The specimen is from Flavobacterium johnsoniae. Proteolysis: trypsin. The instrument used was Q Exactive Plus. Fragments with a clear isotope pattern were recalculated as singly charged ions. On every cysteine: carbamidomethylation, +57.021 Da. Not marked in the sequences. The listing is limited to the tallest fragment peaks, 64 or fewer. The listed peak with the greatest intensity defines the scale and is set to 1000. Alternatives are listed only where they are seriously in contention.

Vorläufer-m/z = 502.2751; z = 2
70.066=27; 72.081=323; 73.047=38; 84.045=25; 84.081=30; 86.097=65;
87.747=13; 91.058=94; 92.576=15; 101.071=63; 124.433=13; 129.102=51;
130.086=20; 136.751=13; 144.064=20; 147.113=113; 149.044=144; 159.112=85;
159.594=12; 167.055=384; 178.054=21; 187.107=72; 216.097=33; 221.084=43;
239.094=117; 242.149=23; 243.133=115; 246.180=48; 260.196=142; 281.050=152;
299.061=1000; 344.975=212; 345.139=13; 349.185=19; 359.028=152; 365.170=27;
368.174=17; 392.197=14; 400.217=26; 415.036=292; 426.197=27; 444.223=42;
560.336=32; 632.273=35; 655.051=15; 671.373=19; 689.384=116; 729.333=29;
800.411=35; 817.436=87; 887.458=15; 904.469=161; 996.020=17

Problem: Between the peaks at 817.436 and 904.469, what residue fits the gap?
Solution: The step is 87.033; serine (S) has residue mass 87.032 and matches it.

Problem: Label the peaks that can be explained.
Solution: 72.081 = V immonium; 84.045 = E-H2O immonium; 84.081 = K-NH3 immonium; 101.071 = Q immonium; 129.102 = y1-H2O; 130.086 = y1-NH3; 147.113 = y1; 159.112 = a2; 187.107 = b2; 246.180 = y2; 345.139 = int SQE; 400.217 = y7-H2O^2; 426.197 = b4-H2O; 444.223 = y8-NH3^2; 560.336 = y5; 671.373 = y6-H2O; 689.384 = y6; 800.411 = y7-NH3; 817.436 = y7; 904.469 = y8

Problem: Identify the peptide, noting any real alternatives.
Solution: VSQENTVVK
Est. probability: 0.99

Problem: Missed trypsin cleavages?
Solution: Zero missed sites.